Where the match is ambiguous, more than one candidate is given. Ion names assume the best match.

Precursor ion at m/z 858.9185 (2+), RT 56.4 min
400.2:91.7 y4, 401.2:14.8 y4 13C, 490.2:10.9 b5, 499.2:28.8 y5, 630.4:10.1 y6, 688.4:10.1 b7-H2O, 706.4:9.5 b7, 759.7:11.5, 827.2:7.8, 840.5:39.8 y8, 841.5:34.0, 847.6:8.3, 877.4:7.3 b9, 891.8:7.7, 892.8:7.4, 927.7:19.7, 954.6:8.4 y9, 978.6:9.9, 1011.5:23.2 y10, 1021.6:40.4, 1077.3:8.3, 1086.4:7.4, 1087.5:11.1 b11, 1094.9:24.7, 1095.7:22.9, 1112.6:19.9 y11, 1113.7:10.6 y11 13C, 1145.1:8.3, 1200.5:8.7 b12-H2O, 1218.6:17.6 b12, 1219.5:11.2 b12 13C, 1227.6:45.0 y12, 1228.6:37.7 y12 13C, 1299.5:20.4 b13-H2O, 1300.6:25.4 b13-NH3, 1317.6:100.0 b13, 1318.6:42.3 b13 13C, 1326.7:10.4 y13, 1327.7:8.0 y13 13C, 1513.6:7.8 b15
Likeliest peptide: GM(ox)DAVDTGNPLMVPVGK
Probability: 99%
Precursor mass error: +0.1 ppm; Cleavages seen: 10 of 16; Precursor neutral mass: 1715.822 Da; Order not shown by the fragments: G1-A4, P10-L11, P14-V15, G16-K17

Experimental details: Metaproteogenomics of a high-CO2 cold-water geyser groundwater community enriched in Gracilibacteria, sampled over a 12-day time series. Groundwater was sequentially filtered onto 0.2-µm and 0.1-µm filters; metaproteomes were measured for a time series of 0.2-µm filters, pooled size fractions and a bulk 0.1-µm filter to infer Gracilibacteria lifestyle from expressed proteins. Filter protein extraction (SDS, sonication, TCA precipitation), SDS-PAGE with ten gel slices per lane, in-gel trypsin digestion; C18 nanoLC (82 min gradient) on LTQ Orbitrap Elite, CID top 20 DDA. The sample: organism: groundwater microbial community; material: filtered groundwater biomass; setting: high-CO2 cold-water geyser groundwater; extract: SDS protein extract, in-gel tryptic digest. The protease used was trypsin. Instrument: LTQ Orbitrap Elite; fragmentation: CID. Fragment m/z values are accurate only to about 0.5.